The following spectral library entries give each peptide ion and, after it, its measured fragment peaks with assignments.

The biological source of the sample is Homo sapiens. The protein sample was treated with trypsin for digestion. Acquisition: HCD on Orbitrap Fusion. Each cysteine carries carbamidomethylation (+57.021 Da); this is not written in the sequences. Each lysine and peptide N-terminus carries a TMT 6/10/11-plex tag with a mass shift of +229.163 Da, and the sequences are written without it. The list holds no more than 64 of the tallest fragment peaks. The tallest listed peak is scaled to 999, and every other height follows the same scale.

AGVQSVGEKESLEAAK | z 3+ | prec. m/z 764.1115
productMz = 136.076 | relInt = 60
productMz = 158.092 | relInt = 52
productMz = 173.150 | relInt = 92
productMz = 175.118 | relInt = 426
productMz = 176.159 | relInt = 69
productMz = 186.153 | relInt = 52
productMz = 188.160 | relInt = 79
productMz = 226.258 | relInt = 72
productMz = 226.286 | relInt = 51
productMz = 230.170 | relInt = 999 | id = cleaved tag
productMz = 248.180 | relInt = 999
productMz = 273.211 | relInt = 129 | id = a1+
productMz = 301.206 | relInt = 100 | id = b1+
productMz = 312.177 | relInt = 558
productMz = 345.195 | relInt = 156
productMz = 358.229 | relInt = 88 | id = b2+
productMz = 376.275 | relInt = 238 | id = y1+
productMz = 429.301 | relInt = 66 | id = a3+
productMz = 447.315 | relInt = 95 | id = y2+
productMz = 457.299 | relInt = 96 | id = b3+
productMz = 513.804 | relInt = 71
productMz = 518.349 | relInt = 85 | id = y3+
productMz = 572.326 | relInt = 57
productMz = 585.356 | relInt = 123 | id = b4+
productMz = 594.371 | relInt = 50
productMz = 647.397 | relInt = 76 | id = y4+
productMz = 667.408 | relInt = 58 | id = y8++
productMz = 672.389 | relInt = 72 | id = b5+
productMz = 692.448 | relInt = 58
productMz = 722.415 | relInt = 64 | id = b10++
productMz = 727.880 | relInt = 68
productMz = 728.383 | relInt = 68
productMz = 732.410 | relInt = 57
productMz = 743.453 | relInt = 51 | id = y5-NH3+
productMz = 758.432 | relInt = 84 | id = precursor-NH3+++
productMz = 760.463 | relInt = 115
productMz = 760.946 | relInt = 66
productMz = 765.930 | relInt = 57 | id = b11++
productMz = 771.458 | relInt = 54 | id = b6+
productMz = 847.510 | relInt = 95 | id = y6+
productMz = 865.901 | relInt = 50
productMz = 887.003 | relInt = 100 | id = b13++
productMz = 917.527 | relInt = 68 | id = y13++
productMz = 923.015 | relInt = 49
productMz = 957.518 | relInt = 72 | id = b8+
productMz = 958.031 | relInt = 53 | id = b15++
productMz = 958.549 | relInt = 58 | id = y7-H2O+
productMz = 967.042 | relInt = 62 | id = y14++
productMz = 976.554 | relInt = 60 | id = y7+
productMz = 989.492 | relInt = 94
productMz = 995.561 | relInt = 72 | id = y15++
productMz = 1031.581 | relInt = 100
productMz = 1058.583 | relInt = 74
productMz = 1066.623 | relInt = 145
productMz = 1067.107 | relInt = 359
productMz = 1069.087 | relInt = 174
productMz = 1096.563 | relInt = 51
productMz = 1296.698 | relInt = 62
productMz = 1367.720 | relInt = 67
productMz = 1368.729 | relInt = 186
productMz = 1369.723 | relInt = 224
productMz = 1370.749 | relInt = 202
productMz = 1372.688 | relInt = 109
productMz = 1976.070 | relInt = 69
Chance of being right: 99%

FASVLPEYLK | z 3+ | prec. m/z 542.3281
productMz = 121.606 | relInt = 22
productMz = 136.075 | relInt = 390 | id = Y immonium
productMz = 188.158 | relInt = 26
productMz = 199.107 | relInt = 335 | id = internal PE-CO
productMz = 226.276 | relInt = 152
productMz = 227.102 | relInt = 495 | id = internal PE
productMz = 230.170 | relInt = 282 | id = cleaved tag
productMz = 249.157 | relInt = 25
productMz = 349.243 | relInt = 45 | id = a1+
productMz = 375.272 | relInt = 36
productMz = 376.275 | relInt = 690 | id = y1+
productMz = 377.228 | relInt = 130
productMz = 377.287 | relInt = 41
productMz = 390.167 | relInt = 92 | id = internal PEY
productMz = 439.767 | relInt = 29 | id = y5++
productMz = 448.275 | relInt = 197 | id = b2+
productMz = 489.359 | relInt = 543 | id = y2+
productMz = 507.312 | relInt = 89 | id = a3+
productMz = 517.295 | relInt = 215 | id = b3-H2O+
productMz = 518.309 | relInt = 33
productMz = 535.306 | relInt = 999 | id = b3+
productMz = 604.371 | relInt = 26
productMz = 606.382 | relInt = 276 | id = a4+
productMz = 616.365 | relInt = 230 | id = b4-H2O+
productMz = 633.381 | relInt = 34
productMz = 634.375 | relInt = 796 | id = b4+
productMz = 652.423 | relInt = 541 | id = y3+
productMz = 719.467 | relInt = 49 | id = a5+
productMz = 747.460 | relInt = 382 | id = b5+
productMz = 763.461 | relInt = 78 | id = y4-H2O+
productMz = 781.468 | relInt = 287 | id = y4+
productMz = 842.497 | relInt = 33
productMz = 878.518 | relInt = 230 | id = y5+
productMz = 973.558 | relInt = 63 | id = b7+
productMz = 1154.500 | relInt = 28
productMz = 1680.824 | relInt = 25
Chance of being right: 99%

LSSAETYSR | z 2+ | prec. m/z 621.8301
productMz = 133.043 | relInt = 999
productMz = 135.038 | relInt = 80
productMz = 136.075 | relInt = 283 | id = Y immonium
productMz = 139.050 | relInt = 190
productMz = 158.092 | relInt = 100 | id = y1-NH3+
productMz = 169.133 | relInt = 805
productMz = 175.119 | relInt = 328 | id = y1+
productMz = 178.064 | relInt = 155
productMz = 215.138 | relInt = 54
productMz = 225.124 | relInt = 52
productMz = 228.126 | relInt = 83
productMz = 230.170 | relInt = 651 | id = cleaved tag
productMz = 239.120 | relInt = 48
productMz = 245.124 | relInt = 103 | id = y2-NH3+
productMz = 247.633 | relInt = 193
productMz = 248.181 | relInt = 80
productMz = 248.633 | relInt = 52
productMz = 273.630 | relInt = 102
productMz = 308.141 | relInt = 123
productMz = 315.258 | relInt = 82 | id = a1+
productMz = 317.147 | relInt = 254
productMz = 317.201 | relInt = 100
productMz = 334.228 | relInt = 55
productMz = 343.255 | relInt = 73 | id = b1+
productMz = 357.159 | relInt = 54
productMz = 376.277 | relInt = 51
productMz = 449.235 | relInt = 55
productMz = 455.248 | relInt = 52
productMz = 477.232 | relInt = 284
productMz = 494.259 | relInt = 165
productMz = 526.261 | relInt = 129 | id = y4+
productMz = 546.253 | relInt = 199
productMz = 588.358 | relInt = 92 | id = b4+
productMz = 609.261 | relInt = 97
productMz = 612.820 | relInt = 48 | id = precursor-H2O++
productMz = 637.262 | relInt = 258
productMz = 639.253 | relInt = 123
productMz = 696.299 | relInt = 106
productMz = 697.302 | relInt = 112
productMz = 706.280 | relInt = 90
productMz = 707.281 | relInt = 98
productMz = 717.396 | relInt = 186 | id = b5+
productMz = 724.294 | relInt = 255
productMz = 725.297 | relInt = 281
productMz = 726.292 | relInt = 153
productMz = 793.318 | relInt = 168
productMz = 794.321 | relInt = 225
productMz = 800.432 | relInt = 53 | id = b6-H2O+
productMz = 818.447 | relInt = 117 | id = b6+
productMz = 856.330 | relInt = 196
productMz = 857.334 | relInt = 280
productMz = 884.324 | relInt = 126
productMz = 885.326 | relInt = 229
productMz = 900.406 | relInt = 145 | id = y8+
productMz = 902.356 | relInt = 47
productMz = 953.325 | relInt = 62
productMz = 954.346 | relInt = 193
productMz = 1013.497 | relInt = 63
productMz = 1016.361 | relInt = 108
productMz = 1017.364 | relInt = 396
productMz = 1045.354 | relInt = 86
productMz = 1068.508 | relInt = 75
productMz = 1084.524 | relInt = 119
productMz = 1085.529 | relInt = 270
Chance of being right: 99%

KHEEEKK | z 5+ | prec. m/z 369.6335
productMz = 157.125 | relInt = 49
productMz = 170.120 | relInt = 72
productMz = 175.119 | relInt = 155
productMz = 226.280 | relInt = 86
productMz = 230.170 | relInt = 685 | id = cleaved tag
productMz = 232.835 | relInt = 227
productMz = 239.113 | relInt = 45
productMz = 248.181 | relInt = 83
productMz = 280.219 | relInt = 163
productMz = 285.179 | relInt = 49 | id = b3+++
productMz = 293.169 | relInt = 46
productMz = 294.217 | relInt = 157 | id = b1++
productMz = 298.689 | relInt = 96
productMz = 302.176 | relInt = 312
productMz = 316.174 | relInt = 135
productMz = 325.178 | relInt = 63
productMz = 327.175 | relInt = 56
productMz = 330.272 | relInt = 39
productMz = 343.694 | relInt = 53
productMz = 347.568 | relInt = 44
productMz = 348.243 | relInt = 51
productMz = 348.749 | relInt = 261
productMz = 349.201 | relInt = 96
productMz = 349.257 | relInt = 122
productMz = 355.548 | relInt = 42
productMz = 357.883 | relInt = 110
productMz = 362.747 | relInt = 262 | id = b2++
productMz = 363.551 | relInt = 87
productMz = 363.886 | relInt = 999
productMz = 365.238 | relInt = 39
productMz = 366.032 | relInt = 89 | id = precursor-H2O^5
productMz = 366.235 | relInt = 96 | id = precursor-H2O^5 iso1
productMz = 366.697 | relInt = 137
productMz = 367.272 | relInt = 91 | id = y2++
productMz = 375.250 | relInt = 58
productMz = 375.700 | relInt = 41
productMz = 376.275 | relInt = 506 | id = y1+
productMz = 393.232 | relInt = 184
productMz = 395.706 | relInt = 54
productMz = 427.266 | relInt = 68 | id = b3++
productMz = 431.789 | relInt = 120 | id = y3++
productMz = 434.257 | relInt = 74
productMz = 439.296 | relInt = 50
productMz = 450.248 | relInt = 92
productMz = 459.312 | relInt = 46
productMz = 466.279 | relInt = 64
productMz = 466.762 | relInt = 62
productMz = 467.269 | relInt = 65
productMz = 474.815 | relInt = 149
productMz = 475.317 | relInt = 376
productMz = 476.250 | relInt = 41
productMz = 476.333 | relInt = 194
productMz = 477.324 | relInt = 648
productMz = 487.305 | relInt = 94 | id = y4-H2O++
productMz = 491.281 | relInt = 167
productMz = 493.290 | relInt = 54
productMz = 494.280 | relInt = 420
productMz = 496.312 | relInt = 112 | id = y4++
productMz = 516.288 | relInt = 69
productMz = 560.833 | relInt = 66 | id = y5++
productMz = 631.337 | relInt = 38
productMz = 653.347 | relInt = 61
productMz = 792.495 | relInt = 44
productMz = 798.504 | relInt = 40
Chance of being right: 99%

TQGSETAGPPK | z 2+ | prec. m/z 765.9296
productMz = 173.150 | relInt = 91
productMz = 175.156 | relInt = 100
productMz = 188.158 | relInt = 65
productMz = 226.270 | relInt = 306
productMz = 230.170 | relInt = 999 | id = cleaved tag
productMz = 287.190 | relInt = 52
productMz = 303.222 | relInt = 162 | id = a1+
productMz = 331.217 | relInt = 326 | id = b1+
productMz = 348.241 | relInt = 40
productMz = 376.275 | relInt = 293 | id = y1+
productMz = 413.255 | relInt = 104
productMz = 415.258 | relInt = 68
productMz = 431.280 | relInt = 101 | id = a2+
productMz = 459.276 | relInt = 233 | id = b2+
productMz = 470.276 | relInt = 48
productMz = 473.332 | relInt = 264 | id = y2+
productMz = 516.294 | relInt = 91 | id = b3+
productMz = 552.368 | relInt = 52 | id = y3-H2O+
productMz = 570.381 | relInt = 582 | id = y3+
productMz = 575.337 | relInt = 85 | id = a4+
productMz = 603.326 | relInt = 163 | id = b4+
productMz = 627.402 | relInt = 726 | id = y4+
productMz = 698.440 | relInt = 273 | id = y5+
productMz = 704.378 | relInt = 124 | id = a5+
productMz = 732.366 | relInt = 295 | id = b5+
productMz = 743.917 | relInt = 99
productMz = 756.921 | relInt = 134 | id = precursor-H2O++
productMz = 789.395 | relInt = 66
productMz = 799.485 | relInt = 243 | id = y6+
productMz = 800.501 | relInt = 65
productMz = 805.416 | relInt = 124
productMz = 815.415 | relInt = 47 | id = b6-H2O+
productMz = 833.420 | relInt = 423 | id = b6+
productMz = 860.433 | relInt = 43
productMz = 876.470 | relInt = 100
productMz = 886.445 | relInt = 103 | id = b7-H2O+
productMz = 904.456 | relInt = 406 | id = b7+
productMz = 917.469 | relInt = 57
productMz = 928.527 | relInt = 55 | id = y7+
productMz = 933.487 | relInt = 45 | id = a8+
productMz = 943.465 | relInt = 43 | id = b8-H2O+
productMz = 961.476 | relInt = 661 | id = b8+
productMz = 1015.560 | relInt = 68 | id = y8+
productMz = 1058.522 | relInt = 46 | id = b9+
productMz = 1072.580 | relInt = 165 | id = y9+
productMz = 1173.590 | relInt = 70
productMz = 1183.602 | relInt = 60 | id = y10-NH3+
productMz = 1200.636 | relInt = 84 | id = y10+
productMz = 1301.692 | relInt = 93
productMz = 1302.675 | relInt = 50
productMz = 1355.703 | relInt = 53
productMz = 1356.710 | relInt = 54
productMz = 1358.730 | relInt = 56
productMz = 1372.729 | relInt = 155
productMz = 1373.727 | relInt = 465
productMz = 1376.723 | relInt = 293
Chance of being right: 99%

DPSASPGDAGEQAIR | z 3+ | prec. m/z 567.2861
productMz = 141.066 | relInt = 54 | id = internal SA-H2O
productMz = 155.081 | relInt = 280 | id = internal PG
productMz = 157.097 | relInt = 76 | id = internal PS-CO
productMz = 158.092 | relInt = 59 | id = y1-NH3+
productMz = 159.076 | relInt = 82 | id = internal SA
productMz = 167.083 | relInt = 41 | id = internal PS-H2O
productMz = 175.118 | relInt = 463 | id = y1+
productMz = 185.092 | relInt = 72 | id = internal PS
productMz = 187.071 | relInt = 65 | id = internal DA
productMz = 198.123 | relInt = 65
productMz = 224.100 | relInt = 41
productMz = 226.250 | relInt = 87
productMz = 226.283 | relInt = 143
productMz = 230.169 | relInt = 166 | id = cleaved tag
productMz = 242.114 | relInt = 61 | id = internal SPG
productMz = 242.142 | relInt = 64
productMz = 251.146 | relInt = 51
productMz = 256.138 | relInt = 123
productMz = 258.107 | relInt = 44 | id = internal EQ
productMz = 270.108 | relInt = 719 | id = internal PGD
productMz = 271.176 | relInt = 70 | id = y2-NH3+
productMz = 273.213 | relInt = 74
productMz = 288.203 | relInt = 102 | id = y2+
productMz = 311.135 | relInt = 59
productMz = 313.151 | relInt = 59 | id = internal ASPG
productMz = 315.129 | relInt = 122 | id = internal GEQ
productMz = 335.175 | relInt = 64
productMz = 341.144 | relInt = 134 | id = internal PGDA
productMz = 342.213 | relInt = 49 | id = y3-NH3+
productMz = 345.196 | relInt = 859 | id = b1+
productMz = 357.140 | relInt = 72 | id = internal SPGD
productMz = 359.238 | relInt = 166 | id = y3+
productMz = 369.703 | relInt = 124
productMz = 374.693 | relInt = 57
productMz = 386.167 | relInt = 100 | id = internal AGEQ
productMz = 398.164 | relInt = 50 | id = internal PGDAG
productMz = 442.249 | relInt = 85 | id = b2+
productMz = 469.723 | relInt = 45
productMz = 470.274 | relInt = 59 | id = y4-NH3+
productMz = 487.299 | relInt = 306 | id = y4+
productMz = 501.286 | relInt = 120 | id = a3+
productMz = 507.254 | relInt = 221 | id = y10++
productMz = 511.269 | relInt = 264 | id = b3-H2O+
productMz = 529.280 | relInt = 539 | id = b3+
productMz = 570.303 | relInt = 47
productMz = 572.324 | relInt = 478 | id = a4+
productMz = 582.308 | relInt = 89 | id = b4-H2O+
productMz = 599.316 | relInt = 56 | id = y5-NH3+
productMz = 600.318 | relInt = 999 | id = b4+
productMz = 616.341 | relInt = 129 | id = y5+
productMz = 657.340 | relInt = 49
productMz = 659.353 | relInt = 391 | id = a5+
productMz = 669.336 | relInt = 367 | id = b5-H2O+
productMz = 673.361 | relInt = 758 | id = y6+
productMz = 686.346 | relInt = 71
productMz = 687.350 | relInt = 865 | id = b5+
productMz = 744.401 | relInt = 709 | id = y7+
productMz = 842.406 | relInt = 40 | id = y8-NH3+
productMz = 859.421 | relInt = 335 | id = y8+
productMz = 898.435 | relInt = 100 | id = y9-H2O+
productMz = 916.220 | relInt = 48
productMz = 916.447 | relInt = 888 | id = y9+
productMz = 956.450 | relInt = 75 | id = b8+
productMz = 1013.502 | relInt = 365 | id = y10+
Chance of being right: 99%